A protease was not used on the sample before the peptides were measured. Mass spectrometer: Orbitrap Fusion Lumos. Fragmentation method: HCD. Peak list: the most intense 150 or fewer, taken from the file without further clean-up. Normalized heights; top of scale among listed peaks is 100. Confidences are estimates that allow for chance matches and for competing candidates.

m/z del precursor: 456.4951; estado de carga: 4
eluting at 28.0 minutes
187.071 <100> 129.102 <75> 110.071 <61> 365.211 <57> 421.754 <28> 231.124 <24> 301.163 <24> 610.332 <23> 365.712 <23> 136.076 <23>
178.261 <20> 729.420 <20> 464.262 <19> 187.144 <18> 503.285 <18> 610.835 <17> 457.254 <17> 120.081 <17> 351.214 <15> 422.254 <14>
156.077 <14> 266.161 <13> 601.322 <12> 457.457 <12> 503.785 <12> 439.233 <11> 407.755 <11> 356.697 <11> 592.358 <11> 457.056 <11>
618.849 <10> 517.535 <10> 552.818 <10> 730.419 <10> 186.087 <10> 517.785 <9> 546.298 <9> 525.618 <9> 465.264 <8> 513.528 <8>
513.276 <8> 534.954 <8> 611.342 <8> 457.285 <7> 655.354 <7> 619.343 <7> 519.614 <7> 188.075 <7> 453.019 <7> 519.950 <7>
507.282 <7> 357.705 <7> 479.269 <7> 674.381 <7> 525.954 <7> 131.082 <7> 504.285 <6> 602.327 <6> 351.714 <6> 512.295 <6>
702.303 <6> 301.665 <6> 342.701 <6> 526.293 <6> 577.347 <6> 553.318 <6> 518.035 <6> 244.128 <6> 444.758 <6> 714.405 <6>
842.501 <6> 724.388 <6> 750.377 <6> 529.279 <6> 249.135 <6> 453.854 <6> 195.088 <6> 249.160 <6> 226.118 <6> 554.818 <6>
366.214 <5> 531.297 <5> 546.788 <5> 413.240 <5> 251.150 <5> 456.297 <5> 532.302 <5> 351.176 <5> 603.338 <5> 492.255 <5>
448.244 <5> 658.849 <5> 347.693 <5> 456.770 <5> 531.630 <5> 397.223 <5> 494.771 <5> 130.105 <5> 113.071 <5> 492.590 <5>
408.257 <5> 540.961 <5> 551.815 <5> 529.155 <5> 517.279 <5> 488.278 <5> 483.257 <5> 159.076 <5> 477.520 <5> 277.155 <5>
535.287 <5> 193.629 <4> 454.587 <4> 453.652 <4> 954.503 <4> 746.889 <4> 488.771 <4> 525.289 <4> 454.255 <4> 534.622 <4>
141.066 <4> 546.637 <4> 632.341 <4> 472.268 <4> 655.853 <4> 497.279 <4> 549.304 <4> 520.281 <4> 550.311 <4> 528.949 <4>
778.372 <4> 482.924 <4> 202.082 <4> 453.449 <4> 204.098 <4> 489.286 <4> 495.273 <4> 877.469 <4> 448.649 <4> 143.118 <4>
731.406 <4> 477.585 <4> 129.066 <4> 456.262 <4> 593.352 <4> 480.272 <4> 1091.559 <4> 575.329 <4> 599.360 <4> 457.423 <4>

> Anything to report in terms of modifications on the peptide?
No modifications to list.

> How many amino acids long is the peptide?
The peptide is 17 residues long.

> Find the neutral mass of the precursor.
Subtract 1.00728 from the m/z and multiply the result by 4: 1821.951 Da.

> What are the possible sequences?
KHGGVIHIYVDKNSAQG (near certain)

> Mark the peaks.
- 110.071: H immonium
- 131.082: int(SA-CO)
- 136.076: Y immonium
- 141.066: int(SA-H2O)
- 159.076: int(SA)
- 186.087: y_2-H2O
- 187.071: y_2-NH3
- 188.075: y_2-NH3 isotope
- 195.088: int(HG)
- 202.082: int(NS)
- 204.098: y_2
- 244.128: int(DK)
- 249.135: b_2-NH3
- 249.160: int(IY-CO)
- 251.150: int(IH)
- 266.161: b_2
- 277.155: int(IY)
- 351.176: int(HGGV)
- 356.697: b_7-NH3(2+)
- 365.211: b_7(2+)
- 365.712: b_7(2+) isotope
- 366.214: b_7(2+) 2nd isotope
- 413.240: b_8-NH3(2+)
- 421.754: b_8(2+)
- 422.254: b_8(2+) isotope
- 479.269: b_5
- 480.272: b_5 isotope
- 494.771: b_9-NH3(2+)
- 495.273: b_9-NH3(2+) isotope
- 503.285: b_9(2+)
- 503.785: b_9(2+) isotope
- 504.285: b_9(2+) 2nd isotope
- 552.818: b_10(2+)
- 553.318: b_10(2+) isotope
- 575.329: b_6-NH3
- 592.358: b_6
- 601.322: b_11-H2O(2+)
- 610.332: b_11(2+)
- 610.835: b_11(2+) isotope
- 611.342: b_11(2+) 2nd isotope
- 674.381: b_12(2+)
- 702.303: y_7-NH3
- 729.420: b_7
- 730.419: b_7 isotope
- 731.406: b_13(2+)
- 842.501: b_8

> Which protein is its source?
RNA-binding protein 39 (RBM39, Q14498), residues 456 to 472.